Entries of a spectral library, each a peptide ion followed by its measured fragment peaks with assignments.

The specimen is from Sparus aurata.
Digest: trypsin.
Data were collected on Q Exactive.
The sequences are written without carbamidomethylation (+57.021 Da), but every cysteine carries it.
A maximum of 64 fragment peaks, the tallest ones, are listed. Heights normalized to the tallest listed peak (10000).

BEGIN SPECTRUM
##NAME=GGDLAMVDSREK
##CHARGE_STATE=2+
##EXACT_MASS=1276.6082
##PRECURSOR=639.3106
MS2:
129.102(10000) [y1-H2O]
519.288(3213) [y4]
733.376(3018) [y6]
92.490(2935)
147.112(2888) [y1]
864.421(2878) [y7]
948.426(2871)
634.313(2734) [y5]
230.077(2732) [b3]
110.560(2454)
199.181(2235)
1235.434(2184)
1042.985(2073)
91.628(1976)
101.071(1953)
175.118(1877)
544.577(1868)
120.081(1824)
768.698(1777)
1158.746(1731)
480.897(1726)
136.076(1703)
110.071(1677)
130.086(1646) [y1-NH3]
146.592(1643)
580.114(1636)
1097.547(1604)
410.541(1598)
98.191(1541)
234.144(1541)
89.405(1471)
235.101(1443)
128.612(1409)
END SPECTRUM
Confidence: 99%

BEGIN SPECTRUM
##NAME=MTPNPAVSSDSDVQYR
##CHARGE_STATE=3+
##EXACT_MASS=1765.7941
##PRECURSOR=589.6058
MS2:
650.316(10000)
212.102(8809)
579.278(7363)
767.365(6934) [y6]
215.138(6646)
380.191(5845)
1768.990(5464)
565.308(5234) [y4]
326.171(5190)
129.066(4543)
160.079(4495)
351.202(4255)
1056.450(4146) [y9]
598.367(4023)
444.189(3892) [b4]
1646.267(3674)
466.240(3647) [y3]
338.180(3613) [y2]
130.086(3542)
522.716(3425)
1054.023(3394)
363.141(3333)
935.799(3325)
233.094(3240) [b2]
169.097(3220)
870.900(3215)
397.208(3181)
597.363(3059)
442.238(3057)
699.404(3052)
694.896(3037)
246.450(2979)
1056.717(2969)
352.588(2937)
149.813(2817)
410.840(2778)
175.118(2771) [y1]
219.082(2756)
147.113(2751)
618.122(2717)
379.345(2615)
183.078(2588)
248.851(2476)
196.548(2429)
END SPECTRUM
Confidence: 99%